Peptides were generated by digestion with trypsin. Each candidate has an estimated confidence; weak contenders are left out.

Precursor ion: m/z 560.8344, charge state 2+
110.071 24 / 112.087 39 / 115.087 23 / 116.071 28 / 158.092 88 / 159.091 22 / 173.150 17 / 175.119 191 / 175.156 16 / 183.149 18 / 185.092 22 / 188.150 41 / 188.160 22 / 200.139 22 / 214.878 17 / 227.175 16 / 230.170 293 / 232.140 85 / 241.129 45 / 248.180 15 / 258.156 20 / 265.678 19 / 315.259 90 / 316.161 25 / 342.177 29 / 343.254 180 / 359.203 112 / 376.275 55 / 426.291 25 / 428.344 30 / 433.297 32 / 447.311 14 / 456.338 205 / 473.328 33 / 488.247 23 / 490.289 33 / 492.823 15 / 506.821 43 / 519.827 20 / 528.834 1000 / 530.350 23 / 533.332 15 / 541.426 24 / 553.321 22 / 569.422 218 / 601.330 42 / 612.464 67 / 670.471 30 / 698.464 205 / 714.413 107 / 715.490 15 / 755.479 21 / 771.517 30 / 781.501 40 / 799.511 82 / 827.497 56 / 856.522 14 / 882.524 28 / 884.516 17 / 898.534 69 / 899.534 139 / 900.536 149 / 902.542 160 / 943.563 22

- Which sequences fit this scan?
  * [+229.1629]-LLLETM[+15.9949]R, 0.99

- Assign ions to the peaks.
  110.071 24 none / 112.087 39 Imm-R-17 / 115.087 23 none / 116.071 28 none / 158.092 88 y1-17 / 159.091 22 none / 173.150 17 none / 175.119 191 y1 / 175.156 16 none / 183.149 18 none / 185.092 22 none / 188.150 41 none / 188.160 22 none / 200.139 22 none / 214.878 17 none / 227.175 16 none / 230.170 293 tag ion / 232.140 85 none / 241.129 45 none / 248.180 15 none / 258.156 20 y2-64 / 265.678 19 none / 315.259 90 a1 / 316.161 25 none / 342.177 29 none / 343.254 180 b1 / 359.203 112 y3-64 / 376.275 55 none / 426.291 25 none / 428.344 30 a2 / 433.297 32 none / 447.311 14 none / 456.338 205 b2 / 473.328 33 none / 488.247 23 y4-64 / 490.289 33 none / 492.823 15 none / 506.821 43 none / 519.827 20 none / 528.834 1000 precursor-64^2 / 530.350 23 none / 533.332 15 none / 541.426 24 a3 / 553.321 22 none / 569.422 218 b3 / 601.330 42 y5-64 / 612.464 67 none / 670.471 30 a4 / 698.464 205 b4 / 714.413 107 y6-64 / 715.490 15 none / 755.479 21 none / 771.517 30 a5 / 781.501 40 b5-18 / 799.511 82 b5 / 827.497 56 none / 856.522 14 none / 882.524 28 none / 884.516 17 none / 898.534 69 none / 899.534 139 none / 900.536 149 none / 902.542 160 none / 943.563 22 none

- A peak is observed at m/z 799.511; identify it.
  m/z 799.511 is b5: the first 5 residues (LLLET), charge 1+.

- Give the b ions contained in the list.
  b1, b2, b3, b4 and b5.

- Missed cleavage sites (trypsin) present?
  None.

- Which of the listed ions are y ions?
  y1.